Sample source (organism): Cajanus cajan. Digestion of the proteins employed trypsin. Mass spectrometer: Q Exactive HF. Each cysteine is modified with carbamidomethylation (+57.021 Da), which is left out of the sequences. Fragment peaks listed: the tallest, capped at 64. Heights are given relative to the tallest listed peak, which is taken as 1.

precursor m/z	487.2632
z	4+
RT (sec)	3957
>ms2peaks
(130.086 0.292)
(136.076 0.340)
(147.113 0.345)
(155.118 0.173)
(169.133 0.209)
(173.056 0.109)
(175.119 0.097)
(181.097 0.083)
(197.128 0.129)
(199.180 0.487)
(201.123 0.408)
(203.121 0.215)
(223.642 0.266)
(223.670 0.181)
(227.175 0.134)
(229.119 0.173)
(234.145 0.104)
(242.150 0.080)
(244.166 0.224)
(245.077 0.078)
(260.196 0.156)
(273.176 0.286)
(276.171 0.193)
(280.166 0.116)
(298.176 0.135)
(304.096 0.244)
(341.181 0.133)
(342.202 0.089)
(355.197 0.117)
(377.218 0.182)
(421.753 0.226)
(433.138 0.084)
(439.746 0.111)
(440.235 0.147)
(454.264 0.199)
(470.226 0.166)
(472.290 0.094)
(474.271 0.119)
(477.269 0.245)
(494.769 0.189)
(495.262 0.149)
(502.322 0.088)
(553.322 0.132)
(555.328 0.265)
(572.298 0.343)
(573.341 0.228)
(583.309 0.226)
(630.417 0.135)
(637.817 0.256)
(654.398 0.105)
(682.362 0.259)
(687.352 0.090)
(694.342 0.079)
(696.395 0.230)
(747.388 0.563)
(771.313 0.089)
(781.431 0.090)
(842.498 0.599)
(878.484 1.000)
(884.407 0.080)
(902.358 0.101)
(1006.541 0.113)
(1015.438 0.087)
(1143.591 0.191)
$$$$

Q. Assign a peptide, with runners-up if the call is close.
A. {"FKTPVVMGDEPDKEILK": "99%"}

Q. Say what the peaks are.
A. y(1) at 147.113; y(2) at 260.196; y(4) at 502.322; y(5) at 630.417; y(7) at 842.498; y(7)++ at 421.753; y(10) at 1143.591; y(10)++ at 572.298; y(11)++ at 637.817; y(12)++ at 687.352; b(2) at 276.171; b(3) at 377.218; b(4) at 474.271; b(5) at 573.341; y(1)-NH3 at 130.086; y(8)-H2O++ at 477.269; b(5)-H2O at 555.328; b(6)-H2O at 654.398; internal-TPV-H2O at 280.166; internal-TPV at 298.176; internal-MGD at 304.096; internal-PDK at 341.181; internal-MGDE at 433.138; internal-EPDK at 470.226; internal-PDKEI at 583.309; internal-PDKEIL at 696.395
Probable second peptide in the scan: ILDIQPVEIHQR (3+), giving y(1) at 175.119; b(2) at 227.175; b(3) at 342.202; y(3) at 440.235; y(4) at 553.322; y(5) at 682.362; y(6) at 781.431; y(7) at 878.484; y(8) at 1006.541